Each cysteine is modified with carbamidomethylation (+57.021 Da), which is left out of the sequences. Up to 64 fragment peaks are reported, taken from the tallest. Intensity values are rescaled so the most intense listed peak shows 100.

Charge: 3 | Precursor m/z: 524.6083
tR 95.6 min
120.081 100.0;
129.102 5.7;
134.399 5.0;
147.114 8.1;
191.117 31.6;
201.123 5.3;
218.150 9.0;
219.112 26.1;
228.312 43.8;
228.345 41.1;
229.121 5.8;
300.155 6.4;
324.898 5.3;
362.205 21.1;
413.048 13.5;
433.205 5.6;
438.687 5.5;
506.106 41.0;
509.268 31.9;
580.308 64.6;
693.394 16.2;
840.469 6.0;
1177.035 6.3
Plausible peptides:
* AFVDLGEFLAFGSAK, 0.99
PTMs: none | Chemical formula: C75H110N16O21 | Monoisotopic mass: 1570.8031 Da | Mass error: -0.0 ppm | Matched intensity: 67% | Backbone bonds with an ion: 9 of 14 | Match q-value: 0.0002 | Protein: Cyclolysin (cya, A0AAX2J0F3) | Organism: Kingella kingae | Stretches of unproven order: A1-F2, V3-D4, L5-E7, G12-S13
Identified fragments: 120.081 -> Imm-F, 129.102 -> y1-H2O, 147.114 -> y1, 191.117 -> a2, 201.123 -> y2-NH3, 218.150 -> y2, 219.112 -> b2, 300.155 -> int(LGE), 362.205 -> y4, 433.205 -> b4, 509.268 -> y5, 580.308 -> y6, 693.394 -> y7, 840.469 -> y8

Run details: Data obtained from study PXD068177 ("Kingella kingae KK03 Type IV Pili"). Origin (species): Kingella kingae PYKK081. Sample conditions: strain: KK03; genotype: wild type; material: purified type IV pili; medium: chocolate agar. Proteolytic enzyme: trypsin. Instrument for these spectra: Orbitrap Exploris 480.